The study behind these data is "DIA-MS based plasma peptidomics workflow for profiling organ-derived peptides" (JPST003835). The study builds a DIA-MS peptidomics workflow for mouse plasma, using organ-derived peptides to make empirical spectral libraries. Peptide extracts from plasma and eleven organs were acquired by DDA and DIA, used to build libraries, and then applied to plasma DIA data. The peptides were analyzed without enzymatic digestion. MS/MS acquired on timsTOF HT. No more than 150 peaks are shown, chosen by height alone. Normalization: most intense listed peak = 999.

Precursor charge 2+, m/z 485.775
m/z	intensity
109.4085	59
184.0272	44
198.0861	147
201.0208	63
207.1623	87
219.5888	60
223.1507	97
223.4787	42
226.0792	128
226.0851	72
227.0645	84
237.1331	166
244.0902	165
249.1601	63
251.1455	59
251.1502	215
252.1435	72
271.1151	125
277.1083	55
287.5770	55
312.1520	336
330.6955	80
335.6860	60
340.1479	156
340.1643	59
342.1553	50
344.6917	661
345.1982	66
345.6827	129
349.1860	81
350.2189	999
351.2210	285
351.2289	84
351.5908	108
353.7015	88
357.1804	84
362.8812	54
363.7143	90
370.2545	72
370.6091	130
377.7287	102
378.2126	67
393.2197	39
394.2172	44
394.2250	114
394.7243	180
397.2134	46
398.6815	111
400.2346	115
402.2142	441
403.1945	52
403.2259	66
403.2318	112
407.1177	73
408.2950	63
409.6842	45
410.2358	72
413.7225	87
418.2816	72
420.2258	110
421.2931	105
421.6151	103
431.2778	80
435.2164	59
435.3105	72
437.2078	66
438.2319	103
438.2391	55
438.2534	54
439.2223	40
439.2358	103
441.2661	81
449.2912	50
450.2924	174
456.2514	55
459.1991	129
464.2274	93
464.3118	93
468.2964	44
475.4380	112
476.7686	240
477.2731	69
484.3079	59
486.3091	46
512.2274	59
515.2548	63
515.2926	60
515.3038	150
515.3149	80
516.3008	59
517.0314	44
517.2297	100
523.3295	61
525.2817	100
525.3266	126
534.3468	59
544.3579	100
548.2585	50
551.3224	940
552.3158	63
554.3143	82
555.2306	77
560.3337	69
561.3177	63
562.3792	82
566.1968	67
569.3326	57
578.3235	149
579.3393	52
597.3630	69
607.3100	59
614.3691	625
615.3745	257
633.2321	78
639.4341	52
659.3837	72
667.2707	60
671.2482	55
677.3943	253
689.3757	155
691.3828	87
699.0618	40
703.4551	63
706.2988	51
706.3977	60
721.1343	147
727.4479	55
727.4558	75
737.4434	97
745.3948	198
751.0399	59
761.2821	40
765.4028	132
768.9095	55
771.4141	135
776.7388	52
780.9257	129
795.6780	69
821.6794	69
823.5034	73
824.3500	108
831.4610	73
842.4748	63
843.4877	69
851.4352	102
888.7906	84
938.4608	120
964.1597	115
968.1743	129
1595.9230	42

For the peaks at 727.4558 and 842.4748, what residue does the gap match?
Delta = 115.0190; match: aspartate (D) (residue mass 115.0269).

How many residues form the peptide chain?
8 residues long.

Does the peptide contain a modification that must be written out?
No modification to report.

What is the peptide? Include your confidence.
* QDIVLHVF (prob. 0.99)

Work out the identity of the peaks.
226.0851 = b2-H2O | 227.0645 = b2-NH3 | 244.0902 = b2 | 340.1479 = b3-NH3 | 344.6917 = b6-H2O++ | 350.2189 = int. VLH | 351.2210 = int. VLH iso1 | 353.7015 = b6++ | 357.1804 = b3 | 394.2250 = b7-H2O++ | 394.7243 = b7-NH3++ | 402.2142 = y3 | 403.2318 = b7++ | 438.2319 = b4-H2O | 439.2223 = b4-NH3 | 449.2912 = int. VLHV | 456.2514 = b4 | 476.7686 = p-H2O++ | 477.2731 = p-H2O++ iso1 | 515.3038 = y4 | 551.3224 = b5-H2O | 552.3158 = b5-NH3 | 569.3326 = b5 | 614.3691 = y5 | 615.3745 = y5 iso1 | 689.3757 = b6-NH3 | 706.3977 = b6 | 727.4558 = y6 | 842.4748 = y7

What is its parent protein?
F-box/LRR-repeat protein 3 (Fbxl3, Q8C4V4), residues 41 to 48.